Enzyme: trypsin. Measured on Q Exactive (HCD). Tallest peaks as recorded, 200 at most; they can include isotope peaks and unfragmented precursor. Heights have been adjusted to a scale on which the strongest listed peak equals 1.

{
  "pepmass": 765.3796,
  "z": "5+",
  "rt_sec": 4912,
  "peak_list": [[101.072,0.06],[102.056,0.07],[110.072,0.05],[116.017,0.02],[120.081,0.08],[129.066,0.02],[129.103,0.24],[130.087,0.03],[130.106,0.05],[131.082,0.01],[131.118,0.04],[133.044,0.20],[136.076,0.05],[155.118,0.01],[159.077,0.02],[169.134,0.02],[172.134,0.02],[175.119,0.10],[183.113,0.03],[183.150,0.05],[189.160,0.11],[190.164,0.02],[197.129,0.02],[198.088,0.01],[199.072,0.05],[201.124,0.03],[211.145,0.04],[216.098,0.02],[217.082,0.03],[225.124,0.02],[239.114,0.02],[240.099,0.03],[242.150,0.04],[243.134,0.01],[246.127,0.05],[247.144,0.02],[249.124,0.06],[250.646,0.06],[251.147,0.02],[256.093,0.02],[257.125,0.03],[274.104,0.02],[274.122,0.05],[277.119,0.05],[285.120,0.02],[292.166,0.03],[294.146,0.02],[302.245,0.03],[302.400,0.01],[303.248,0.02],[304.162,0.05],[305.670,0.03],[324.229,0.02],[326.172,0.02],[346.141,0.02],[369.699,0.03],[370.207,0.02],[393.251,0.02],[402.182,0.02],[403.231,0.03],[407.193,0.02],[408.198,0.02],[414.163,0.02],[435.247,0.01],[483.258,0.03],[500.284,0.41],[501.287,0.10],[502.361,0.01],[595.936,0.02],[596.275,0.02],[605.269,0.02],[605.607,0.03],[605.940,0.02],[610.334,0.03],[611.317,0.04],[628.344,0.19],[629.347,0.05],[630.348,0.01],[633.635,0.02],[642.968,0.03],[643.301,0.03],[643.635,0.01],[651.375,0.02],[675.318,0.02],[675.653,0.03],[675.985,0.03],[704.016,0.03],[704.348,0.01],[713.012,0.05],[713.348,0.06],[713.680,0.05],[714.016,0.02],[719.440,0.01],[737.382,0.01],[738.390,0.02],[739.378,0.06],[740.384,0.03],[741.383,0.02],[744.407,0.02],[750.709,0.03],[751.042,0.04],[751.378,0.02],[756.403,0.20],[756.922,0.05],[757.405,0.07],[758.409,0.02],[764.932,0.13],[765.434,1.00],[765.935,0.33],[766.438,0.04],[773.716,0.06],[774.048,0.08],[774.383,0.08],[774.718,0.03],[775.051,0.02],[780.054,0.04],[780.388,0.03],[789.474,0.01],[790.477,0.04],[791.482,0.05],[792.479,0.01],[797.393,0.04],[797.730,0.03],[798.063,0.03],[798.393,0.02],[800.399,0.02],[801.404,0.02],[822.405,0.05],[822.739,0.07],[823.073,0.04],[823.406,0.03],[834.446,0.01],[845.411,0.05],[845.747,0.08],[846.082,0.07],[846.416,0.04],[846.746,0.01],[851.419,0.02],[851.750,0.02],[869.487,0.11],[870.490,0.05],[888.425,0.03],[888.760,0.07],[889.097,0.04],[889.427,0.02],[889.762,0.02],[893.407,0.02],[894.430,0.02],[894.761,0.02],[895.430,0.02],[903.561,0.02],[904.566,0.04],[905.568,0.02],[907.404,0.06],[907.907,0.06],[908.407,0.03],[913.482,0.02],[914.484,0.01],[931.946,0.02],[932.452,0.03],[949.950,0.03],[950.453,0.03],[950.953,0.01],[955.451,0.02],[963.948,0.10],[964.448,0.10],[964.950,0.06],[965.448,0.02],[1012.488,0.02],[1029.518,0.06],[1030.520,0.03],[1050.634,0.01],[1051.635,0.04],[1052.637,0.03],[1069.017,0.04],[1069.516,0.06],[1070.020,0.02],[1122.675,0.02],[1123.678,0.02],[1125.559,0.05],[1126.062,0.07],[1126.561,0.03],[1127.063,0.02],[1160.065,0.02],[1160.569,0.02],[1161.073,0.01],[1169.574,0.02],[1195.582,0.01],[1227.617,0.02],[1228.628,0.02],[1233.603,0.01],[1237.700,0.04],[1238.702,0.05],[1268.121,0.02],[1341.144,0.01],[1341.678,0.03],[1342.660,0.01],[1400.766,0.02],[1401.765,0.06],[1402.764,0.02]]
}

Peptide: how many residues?
Peptide length = 33 residues.

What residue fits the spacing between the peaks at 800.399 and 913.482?
A difference of 113.083 is observed; it matches leucine or isoleucine (L/I), residue mass 113.084.

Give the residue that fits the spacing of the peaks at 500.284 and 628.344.
Subtraction gives 128.060, which matches the residue mass of glutamine (Q) (128.059).

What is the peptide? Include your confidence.
FESVSHLISYHM[Oxidation]DNHLPIISAGSELC[Carbamidomethyl]LQQPVER, probability 99%

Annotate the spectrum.
Imm-Q = 101.072 | Imm-E = 102.056 | Imm-H = 110.072 | Imm-F = 120.081 | int(AG) = 129.066 | int(SA-28) = 131.082 | Imm-C(cam) = 133.044 | Imm-Y = 136.076 | int(SA) = 159.077 | int(PV-28) = 169.134 | y1 = 175.119 | int(IS-18) = 183.113 | int(LP-28) = 183.150 | int(PV) = 197.129 | int(SAG-18) = 198.088 | int(ES-18) = 199.072 | int(IS) = 201.124 | int(LP) = 211.145 | int(SAG) = 216.098 | int(ES) = 217.082 | int(EL-18) = 225.124 | int(LQ) = 242.150 | int(EL) = 243.134 | int(LC[Carbamidomethyl]-28) = 246.127 | a2 = 249.124 | y4^2+ = 250.646 | y4^2+ iso1 = 251.147 | int(GSE-18) = 256.093 | int(QQ) = 257.125 | int(GSE) = 274.104 | int(LC[Carbamidomethyl]) = 274.122 | b2 = 277.119 | y2 = 304.162 | y5-18^2+ = 305.670 | int(LPI) = 324.229 | int(PVE) = 326.172 | b3-18 = 346.141 | y6-18^2+ = 369.699 | int(LQQ) = 370.207 | int(C[Carbamidomethyl]LQ) = 402.182 | y3 = 403.231 | y7^2+ = 435.247 | y4-17 = 483.258 | y4 = 500.284 | y4 iso1 = 501.287 | b15^3+ = 605.269 | b15^3+ iso1 = 605.607 | b15^3+ iso2 = 605.940 | y5-18 = 610.334 | y5-17 = 611.317 | y5 = 628.344 | y5 iso1 = 629.347 | y5 iso2 = 630.348 | b16^3+ = 642.968 | b16^3+ iso1 = 643.301 | b16^3+ iso2 = 643.635 | b17^3+ = 675.318 | b17^3+ iso1 = 675.653 | b17^3+ iso2 = 675.985 | b18^3+ = 713.012 | b18^3+ iso1 = 713.348 | b18^3+ iso2 = 713.680 | b18^3+ iso3 = 714.016 | y6-18 = 738.390 | y6-17 = 739.378 | y6-17 iso1 = 740.384 | y6-17 iso2 = 741.383 | b19^3+ = 750.709 | b19^3+ iso1 = 751.042 | b19^3+ iso2 = 751.378 | y6 = 756.403 | y6 iso1 = 757.405 | y6 iso2 = 758.409 | b7 = 800.399 | b22^3+ = 822.405 | b22^3+ iso1 = 822.739 | b22^3+ iso2 = 823.073 | b22^3+ iso3 = 823.406 | b23^3+ = 851.419 | b23^3+ iso1 = 851.750 | y7 = 869.487 | y7 iso1 = 870.490 | b24^3+ = 894.430 | b24^3+ iso1 = 894.761 | b15^2+ = 907.404 | b15^2+ iso1 = 907.907 | b15^2+ iso2 = 908.407 | b8 = 913.482 | b8 iso1 = 914.484 | b16^2+ = 963.948 | b16^2+ iso1 = 964.448 | b16^2+ iso2 = 964.950 | b16^2+ iso3 = 965.448 | y8 = 1029.518 | y8 iso1 = 1030.520 | b18^2+ = 1069.017 | b18^2+ iso1 = 1069.516 | b18^2+ iso2 = 1070.020 | b19^2+ = 1125.559 | b19^2+ iso1 = 1126.062 | b19^2+ iso2 = 1126.561 | b19^2+ iso3 = 1127.063 | b20-18^2+ = 1160.065 | b20-18^2+ iso1 = 1160.569 | b20-18^2+ iso2 = 1161.073 | b21-18^2+ = 1195.582 | b24^2+ = 1341.144

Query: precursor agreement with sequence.
The m/z should be 765.3774 in theory, so the error is +2.9 ppm.